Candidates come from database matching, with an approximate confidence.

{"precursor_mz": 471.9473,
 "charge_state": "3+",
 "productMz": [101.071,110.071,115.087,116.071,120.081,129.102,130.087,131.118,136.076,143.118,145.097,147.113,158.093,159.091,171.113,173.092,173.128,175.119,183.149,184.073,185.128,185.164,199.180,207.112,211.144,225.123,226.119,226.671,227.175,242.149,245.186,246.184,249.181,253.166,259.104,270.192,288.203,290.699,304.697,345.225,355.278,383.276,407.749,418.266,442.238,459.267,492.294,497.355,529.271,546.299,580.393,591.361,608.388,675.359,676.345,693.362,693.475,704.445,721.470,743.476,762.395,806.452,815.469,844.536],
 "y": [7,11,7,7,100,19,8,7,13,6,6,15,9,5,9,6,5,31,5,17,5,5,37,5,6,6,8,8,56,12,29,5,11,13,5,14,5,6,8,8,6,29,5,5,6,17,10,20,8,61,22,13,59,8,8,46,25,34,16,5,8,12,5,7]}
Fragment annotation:
y1 +R 175.119
y2 +L 288.203
y3 +G 345.225
y4 +N 459.267
y5 +S 546.299
y6 +F 693.362
y7 +I 806.452
b2 +LR 270.192
b3 +L 383.276
b5 +PQ 608.388
b5^2 304.697
b6 +I 721.470
y1-NH3 158.093
y4-NH3 442.238
y5-NH3 529.271
y6-H2O 675.359
y6-NH3 676.345
b2-NH3 253.166
b5-NH3 591.361
b6-NH3 704.445
a3 355.278
a5 580.393
a6 693.475
internal-GL-CO 143.118
internal-GL 171.113
internal-LP-CO 183.149
internal-LP 211.144
internal-PQ 226.119
internal-QI 242.149
internal-SNG 259.104
Imm-Q 101.071
Imm-F 120.081
Top candidate: LRLPQIFSNGLR (99%)
Modified residues: none
Calculated monoisotopic mass: 1412.8252 Da
Share of listed intensity explained: 63%
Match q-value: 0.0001
Source protein: Alpha/beta hydrolase (NCU08436, Q1K8N9)
Location: 39-50
Taxon: Neurospora crassa

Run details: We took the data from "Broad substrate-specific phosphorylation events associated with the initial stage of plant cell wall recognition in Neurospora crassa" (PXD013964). Derived from Neurospora crassa. Sample conditions: strain: FGSC 2489; genotype: wild type; medium: Vogel's salts, pre-grown on 2% sucrose; treatment: glucomannodextrins; dose: 2 mM; time: 2 minute. Protease for the digest: trypsin. The peptides were measured on Q Exactive.